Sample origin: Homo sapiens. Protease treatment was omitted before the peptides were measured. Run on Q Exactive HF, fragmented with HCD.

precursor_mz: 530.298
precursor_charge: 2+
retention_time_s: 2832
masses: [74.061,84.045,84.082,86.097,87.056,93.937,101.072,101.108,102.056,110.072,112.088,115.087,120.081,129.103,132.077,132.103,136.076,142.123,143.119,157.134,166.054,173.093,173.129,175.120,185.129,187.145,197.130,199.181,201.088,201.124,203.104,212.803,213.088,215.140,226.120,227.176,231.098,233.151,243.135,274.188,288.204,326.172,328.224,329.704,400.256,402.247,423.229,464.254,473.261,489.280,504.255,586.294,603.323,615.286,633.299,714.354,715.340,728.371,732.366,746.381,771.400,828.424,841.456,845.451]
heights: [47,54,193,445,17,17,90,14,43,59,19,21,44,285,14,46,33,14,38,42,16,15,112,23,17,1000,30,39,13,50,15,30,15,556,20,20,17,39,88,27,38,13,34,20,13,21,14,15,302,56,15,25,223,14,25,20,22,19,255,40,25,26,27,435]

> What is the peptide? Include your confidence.
1. TLLENSQRV (prob. 0.99)

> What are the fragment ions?
- a2, 187.145
- b2, 215.140
- imm. L/I, 86.097
- y7, 845.451
- y6, 732.366
- y5, 603.323
- imm. Q, 101.072
- internal-LE, 243.135
- y4, 489.280
- imm. E-H2O, 84.045
- a1, 74.061
- imm. E, 102.056
- internal-LL-CO, 199.181
- b3, 328.224
- b2-H2O, 197.130
- y2, 274.188
- y7-NH3, 828.424
- y5-NH3, 586.294
- y6-NH3, 715.340
- y3, 402.247
- y6-H2O, 714.354
- internal-LL, 227.176
- imm. R-NH3, 112.088
- imm. N, 87.056
- y7++, 423.229